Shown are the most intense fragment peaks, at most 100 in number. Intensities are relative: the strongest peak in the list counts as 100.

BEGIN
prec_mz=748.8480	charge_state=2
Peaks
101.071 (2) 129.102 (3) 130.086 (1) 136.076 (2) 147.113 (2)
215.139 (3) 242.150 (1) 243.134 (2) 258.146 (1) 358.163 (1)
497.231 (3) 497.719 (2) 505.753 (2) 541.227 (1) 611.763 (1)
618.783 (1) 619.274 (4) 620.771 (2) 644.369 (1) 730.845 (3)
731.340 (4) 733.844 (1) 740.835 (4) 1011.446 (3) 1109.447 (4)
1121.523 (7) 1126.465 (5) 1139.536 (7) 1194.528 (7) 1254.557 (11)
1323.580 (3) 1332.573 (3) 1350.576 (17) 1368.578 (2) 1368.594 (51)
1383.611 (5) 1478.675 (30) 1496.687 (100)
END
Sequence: IEDEQSLGAQLQK with a calcium ion in place of two protons (+37.947 Da); the site is not settled - highly likely, 90%
Ions assigned: 147.113 is y1 +K; 644.369 is y6; 1139.536 is y10; 1254.557 is y11 +D; 1383.611 is y12 +E; 243.134 is b2 +IE; 358.163 is b3 +D; 1109.447 is b10; 1350.576 is b12 +LQ; 129.102 is y1-H2O; 130.086 is y1-NH3; 258.146 is y2-NH3; 1121.523 is y10-H2O; 618.783 is y11-H2O 2+; 619.274 is y11-NH3 2+; 1332.573 is b12-H2O; 215.139 is a2; 1496.687 is precursor; 242.150 is int(LGA); 101.071 is immonium Q

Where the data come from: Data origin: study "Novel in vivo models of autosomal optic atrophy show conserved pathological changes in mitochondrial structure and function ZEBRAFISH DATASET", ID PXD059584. Derived from Danio rerio. Recorded for this sample: material: larval heads. Proteolytic enzyme: trypsin. Mass spectrometer used: Q Exactive. The peak lists were processed by MaxQuant, which moves fragments of known charge to their 1+ m/z.